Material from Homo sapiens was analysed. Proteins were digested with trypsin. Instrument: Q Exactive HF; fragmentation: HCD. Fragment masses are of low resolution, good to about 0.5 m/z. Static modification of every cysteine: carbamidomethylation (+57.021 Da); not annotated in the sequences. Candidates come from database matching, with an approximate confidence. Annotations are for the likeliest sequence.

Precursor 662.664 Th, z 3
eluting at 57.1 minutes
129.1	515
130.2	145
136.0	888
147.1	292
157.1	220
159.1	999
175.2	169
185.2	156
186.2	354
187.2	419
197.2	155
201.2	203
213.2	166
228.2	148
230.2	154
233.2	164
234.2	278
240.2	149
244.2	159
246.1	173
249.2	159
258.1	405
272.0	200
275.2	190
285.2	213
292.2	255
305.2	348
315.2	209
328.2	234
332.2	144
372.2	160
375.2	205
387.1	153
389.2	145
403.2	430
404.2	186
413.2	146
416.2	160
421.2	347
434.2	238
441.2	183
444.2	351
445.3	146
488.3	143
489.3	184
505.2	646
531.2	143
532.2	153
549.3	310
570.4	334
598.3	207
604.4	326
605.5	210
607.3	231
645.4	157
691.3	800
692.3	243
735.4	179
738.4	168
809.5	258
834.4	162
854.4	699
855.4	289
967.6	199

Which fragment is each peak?
147.1  y1
234.2  y2
305.2  y3
434.2  y4
505.2  y5
604.4  y6
691.3  y7
854.4  y8
967.6  y9
187.2  b2
315.2  b3
444.2  b4
607.3  b5
735.4  b6
834.4  b7
129.1  y1-H2O
488.3  y5-NH3
159.1  a2
416.2  y4-H2O or a4
136.0  imm. Y
445.3  b4 isotope
692.3  y7 isotope
855.4  y8 isotope

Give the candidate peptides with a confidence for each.
#1 SVQEYQVGQLYSVAEASK	99%

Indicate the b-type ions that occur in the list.
b2, b3, b4, b5, b6 and b7.

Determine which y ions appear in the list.
y1, y2, y3, y4, y5, y6, y7, y8 and y9.

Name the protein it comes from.
Phosphatidylinositol transfer protein beta isoform (PITPNB, P48739), residues 14 to 31.

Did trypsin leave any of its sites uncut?
No missed sites.